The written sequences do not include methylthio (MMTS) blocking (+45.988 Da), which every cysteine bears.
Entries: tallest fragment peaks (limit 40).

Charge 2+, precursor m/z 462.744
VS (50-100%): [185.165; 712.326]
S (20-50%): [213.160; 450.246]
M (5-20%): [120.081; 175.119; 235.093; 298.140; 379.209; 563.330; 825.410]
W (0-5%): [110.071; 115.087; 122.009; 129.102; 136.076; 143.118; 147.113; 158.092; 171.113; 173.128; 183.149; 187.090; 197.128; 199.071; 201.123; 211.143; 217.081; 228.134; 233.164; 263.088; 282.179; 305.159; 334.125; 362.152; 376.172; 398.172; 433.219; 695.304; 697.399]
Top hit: VLCLAGFR
How sure: 99%
Other possibilities: nothing close
Elemental formula: C41H69N11O9S2
Matched intensity: 86%
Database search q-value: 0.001
Species: Rattus norvegicus
Stretches of unproven order: G6-F7
Labelled peaks:
- 120.081: imm F
- 158.092: y1-NH3
- 175.119: y1
- 185.165: a2
- 213.160: b2
- 235.093: int. LC-CO
- 263.088: int. LC
- 305.159: y2-NH3
- 334.125: int. CLA
- 362.152: b3
- 376.172: int. LCL
- 379.209: y3
- 433.219: y4-NH3
- 450.246: y4
- 563.330: y5
- 695.304: y6-NH3
- 712.326: y6
- 825.410: y7

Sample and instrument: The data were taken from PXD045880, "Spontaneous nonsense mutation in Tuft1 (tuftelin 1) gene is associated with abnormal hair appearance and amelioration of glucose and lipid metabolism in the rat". The sample derives from Rattus norvegicus. Sample details: strain: BXH6 recombinant inbred; material: liver; genotype: wild type. Protein cleavage by trypsin. The instrument in this experiment was Orbitrap Exploris 480; ions were fragmented by HCD.